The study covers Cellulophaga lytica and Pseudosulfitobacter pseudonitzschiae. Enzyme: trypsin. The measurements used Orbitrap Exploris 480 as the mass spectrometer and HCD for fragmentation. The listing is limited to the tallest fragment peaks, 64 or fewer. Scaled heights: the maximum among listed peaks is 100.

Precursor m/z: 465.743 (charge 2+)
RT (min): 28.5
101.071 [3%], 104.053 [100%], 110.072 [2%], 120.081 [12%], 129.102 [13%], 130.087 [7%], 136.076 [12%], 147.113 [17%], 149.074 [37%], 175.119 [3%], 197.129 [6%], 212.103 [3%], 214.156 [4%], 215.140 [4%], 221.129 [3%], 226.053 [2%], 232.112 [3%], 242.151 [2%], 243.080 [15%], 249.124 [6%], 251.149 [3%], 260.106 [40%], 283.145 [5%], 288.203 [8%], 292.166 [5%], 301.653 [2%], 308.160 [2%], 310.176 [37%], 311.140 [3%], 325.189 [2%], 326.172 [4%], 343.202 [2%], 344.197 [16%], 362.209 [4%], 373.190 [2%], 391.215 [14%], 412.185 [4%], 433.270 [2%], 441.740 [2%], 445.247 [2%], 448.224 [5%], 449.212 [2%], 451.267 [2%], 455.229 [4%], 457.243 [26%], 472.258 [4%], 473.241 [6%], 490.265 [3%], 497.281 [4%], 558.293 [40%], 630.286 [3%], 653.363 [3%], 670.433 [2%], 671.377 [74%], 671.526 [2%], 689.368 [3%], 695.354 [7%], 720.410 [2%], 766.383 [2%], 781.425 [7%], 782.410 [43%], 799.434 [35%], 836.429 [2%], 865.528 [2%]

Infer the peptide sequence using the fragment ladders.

The 2+ precursor at m/z 465.743 corresponds to a neutral mass of 929.471 Da.

y series, read from the C-terminus, starting from water plus a proton (19.018):
y1 147.113: +128.095 = K
y2 310.176: +163.063 = Y
y3 457.243: +147.067 = F
y4 558.293: +101.050 = T
y5 671.377: +113.084 = L/I
y6 799.434: +128.057 = Q
The whole peptide (MH+) lies 131.04 above the last y ion, matching M

b series, read from the N-terminus, starting from a proton (1.007):
b2 260.106: +259.099 = maybe C + R, or M + Q; order not shown
b3 373.190: +113.084 = L/I

The peptide in the match is MQITFYK, at 929.468 Da by calculation. Telling L from I takes more than these masses.

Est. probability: 0.99
Matched peaks: imm(M) at 104.053; y5 at 671.377; y6-17 at 782.410; b2 at 260.106; y4 at 558.293; y2 at 310.176; y6 at 799.434; y3 at 457.243; y1 at 147.113; internal-ITF-18 at 344.197; b2-17 at 243.080; y6-18^2+ at 391.215; y1-18 at 129.102; imm(F) at 120.081; imm(Y) at 136.076; y6-18 at 781.425; y1-17 at 130.087; internal-IT-18 at 197.129; internal-TF at 249.124; internal-FY-28 at 283.145; y2-18 at 292.166; internal-IT at 215.140; internal-QI-28 at 214.156; internal-ITF at 362.209; internal-TFY at 412.185; internal-TF-28 at 221.129; y5-18 at 653.363; internal-FY at 311.140; a2 at 232.112; internal-QITF at 490.265; imm(Q) at 101.071; internal-QI at 242.151; b3 at 373.190